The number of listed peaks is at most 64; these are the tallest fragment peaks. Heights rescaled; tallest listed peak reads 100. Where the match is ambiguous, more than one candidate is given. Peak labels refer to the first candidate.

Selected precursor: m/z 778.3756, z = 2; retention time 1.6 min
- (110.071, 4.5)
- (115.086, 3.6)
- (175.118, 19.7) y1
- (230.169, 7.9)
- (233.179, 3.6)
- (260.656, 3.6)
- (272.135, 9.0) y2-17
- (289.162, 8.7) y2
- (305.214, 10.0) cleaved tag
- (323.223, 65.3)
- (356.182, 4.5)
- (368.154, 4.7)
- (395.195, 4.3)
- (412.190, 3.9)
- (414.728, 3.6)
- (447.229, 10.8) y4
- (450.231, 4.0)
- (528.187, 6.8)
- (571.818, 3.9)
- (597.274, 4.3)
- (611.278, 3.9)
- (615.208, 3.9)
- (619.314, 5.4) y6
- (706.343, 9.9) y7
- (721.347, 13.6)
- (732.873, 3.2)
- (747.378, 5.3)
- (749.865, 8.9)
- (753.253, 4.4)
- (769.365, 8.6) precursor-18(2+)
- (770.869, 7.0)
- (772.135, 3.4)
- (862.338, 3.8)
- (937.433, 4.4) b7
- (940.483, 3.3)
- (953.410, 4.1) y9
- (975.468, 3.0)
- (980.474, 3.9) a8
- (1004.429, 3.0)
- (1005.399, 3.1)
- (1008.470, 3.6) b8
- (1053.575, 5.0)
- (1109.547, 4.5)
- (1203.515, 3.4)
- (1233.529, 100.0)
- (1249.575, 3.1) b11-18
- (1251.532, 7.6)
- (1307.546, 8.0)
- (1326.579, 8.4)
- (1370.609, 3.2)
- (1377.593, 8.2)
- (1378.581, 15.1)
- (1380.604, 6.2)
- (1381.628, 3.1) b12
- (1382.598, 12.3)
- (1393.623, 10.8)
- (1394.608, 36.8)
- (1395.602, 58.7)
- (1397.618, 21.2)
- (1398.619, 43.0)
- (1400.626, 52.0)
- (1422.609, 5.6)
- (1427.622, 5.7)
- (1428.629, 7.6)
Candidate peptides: {"[TMTpro]-GGPSSC[Carbamidomethyl]SATGTNR": 0.90}
Molecular formula: C54[13C]7H103N19[15N]2O24S; Monoisotopic mass: 1554.7381 Da; Mass error: -0.9 ppm; Explained intensity: 14%; Backbone bonds with an ion: 7 of 12; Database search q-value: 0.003; From protein: Protease 1 (P15636); Organism: Achromobacter lyticus; Neutral mass: 1554.737 Da; Cleavage: one end was not made by the enzyme; Residues the ladder does not order: G1-S4, S5-C6, G10-T11

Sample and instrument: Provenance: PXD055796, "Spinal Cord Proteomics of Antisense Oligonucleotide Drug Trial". Source species: Homo sapiens. Sample conditions: run type: fraction series; material: spinal cord tissue; extract: high-pH reversed-phase peptide fraction; fraction: 05. Digestion: trypsin. The instrument was Orbitrap Astral, and the fragmentation method was HCD.